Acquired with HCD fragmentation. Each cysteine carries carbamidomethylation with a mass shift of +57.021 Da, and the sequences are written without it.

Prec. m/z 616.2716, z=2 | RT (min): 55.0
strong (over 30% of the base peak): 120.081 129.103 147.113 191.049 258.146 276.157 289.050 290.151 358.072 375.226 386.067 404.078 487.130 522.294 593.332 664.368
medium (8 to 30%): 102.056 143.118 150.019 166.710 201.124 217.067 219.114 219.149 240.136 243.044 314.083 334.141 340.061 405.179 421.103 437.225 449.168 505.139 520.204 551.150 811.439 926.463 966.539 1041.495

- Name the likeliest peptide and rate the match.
  (carb)-M(ox)DDFAAFVEK [99%]

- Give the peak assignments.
  Imm-F at 120.08, b1 at 191.05, y6 at 664.37, y2-H2O at 258.15, y2 at 276.16, y5 at 593.33, y4 at 522.29, internal FAA at 290.15, y1 at 147.11, y3 at 375.23, y1-H2O at 129.10, y7 at 811.44, internal FA at 219.11, internal DDFA at 449.17, internal DFAA at 405.18, b3 at 421.10, y9 at 1041.50, y8 at 926.46, internal DFA at 334.14, Imm-E at 102.06